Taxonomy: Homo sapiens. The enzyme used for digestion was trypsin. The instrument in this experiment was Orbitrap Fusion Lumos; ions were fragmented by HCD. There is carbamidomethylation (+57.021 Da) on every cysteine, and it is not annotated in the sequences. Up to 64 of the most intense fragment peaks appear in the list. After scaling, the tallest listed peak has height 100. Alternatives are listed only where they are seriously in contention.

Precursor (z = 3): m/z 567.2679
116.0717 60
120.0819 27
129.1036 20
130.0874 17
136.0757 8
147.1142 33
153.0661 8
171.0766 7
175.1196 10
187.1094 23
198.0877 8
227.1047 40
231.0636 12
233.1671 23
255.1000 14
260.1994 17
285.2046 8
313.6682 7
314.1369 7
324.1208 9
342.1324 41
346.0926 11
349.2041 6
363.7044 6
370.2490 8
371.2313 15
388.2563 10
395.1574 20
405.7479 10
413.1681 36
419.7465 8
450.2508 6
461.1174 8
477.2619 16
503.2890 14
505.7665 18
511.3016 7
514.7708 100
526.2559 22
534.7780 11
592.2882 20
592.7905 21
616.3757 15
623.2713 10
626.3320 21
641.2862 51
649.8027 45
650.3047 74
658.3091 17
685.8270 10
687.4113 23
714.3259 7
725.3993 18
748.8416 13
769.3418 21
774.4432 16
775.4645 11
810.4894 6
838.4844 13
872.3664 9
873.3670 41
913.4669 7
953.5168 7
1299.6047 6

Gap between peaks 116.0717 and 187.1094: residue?
Taking the difference yields 71.0377, in agreement with alanine (A), residue mass 71.0371.

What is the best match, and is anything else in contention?
* RKPEDVLDDDDAGSAP - very high

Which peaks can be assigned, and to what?
116.0717 (y1), 641.2862 (b11-NH3^2), 649.8027 (b11^2), 342.1324 (internal PED), 187.1094 (y2), 526.2559 (b9-NH3^2), 592.7905 (b10^2+i), 626.3320 (b5), 592.2882 (b10^2), 725.3993 (b6), 477.2619 (b8^2), 748.8416 (b14-NH3^2), 838.4844 (b7), 534.7780 (b9^2), 346.0926 (internal DDD), 324.1208 (internal PED-H2O), 461.1174 (internal DDDD), 419.7465 (b7^2), 285.2046 (b2), 953.5168 (b8), 313.6682 (b5^2), 511.3016 (b4), 810.4894 (a7)

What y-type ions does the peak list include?
y1 and y2.

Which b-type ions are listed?
b2, b4, b5, b6, b7, b8, b9, b10 and b11.

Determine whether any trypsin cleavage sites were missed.
1 left uncut: after R1.